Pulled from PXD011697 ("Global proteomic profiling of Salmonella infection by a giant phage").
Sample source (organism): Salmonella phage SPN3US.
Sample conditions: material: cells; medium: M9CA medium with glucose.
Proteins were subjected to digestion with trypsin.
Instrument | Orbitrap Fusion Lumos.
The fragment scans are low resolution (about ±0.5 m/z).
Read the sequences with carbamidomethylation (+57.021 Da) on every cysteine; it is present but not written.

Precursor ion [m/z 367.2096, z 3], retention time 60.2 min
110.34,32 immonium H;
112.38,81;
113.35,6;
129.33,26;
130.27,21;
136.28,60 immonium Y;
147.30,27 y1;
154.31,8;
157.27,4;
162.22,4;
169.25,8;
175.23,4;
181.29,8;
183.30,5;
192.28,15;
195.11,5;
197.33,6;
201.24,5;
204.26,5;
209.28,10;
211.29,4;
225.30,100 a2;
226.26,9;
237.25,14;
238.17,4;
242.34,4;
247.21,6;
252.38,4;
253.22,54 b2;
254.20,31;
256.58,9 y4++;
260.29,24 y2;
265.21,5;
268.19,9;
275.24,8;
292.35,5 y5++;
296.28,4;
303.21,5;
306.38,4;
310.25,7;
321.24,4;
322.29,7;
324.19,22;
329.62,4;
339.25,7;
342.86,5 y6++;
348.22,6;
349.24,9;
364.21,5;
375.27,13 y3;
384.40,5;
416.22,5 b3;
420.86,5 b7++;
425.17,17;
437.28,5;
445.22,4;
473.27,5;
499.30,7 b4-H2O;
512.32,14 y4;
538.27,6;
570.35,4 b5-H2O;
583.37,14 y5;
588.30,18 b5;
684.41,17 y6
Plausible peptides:
- [+26.0157]-LIYTAHDLK 0.85
Modifications: an acetaldehyde adduct on the N-terminus
Calculated mass: 1098.6073 Da
Intensity explained: 48%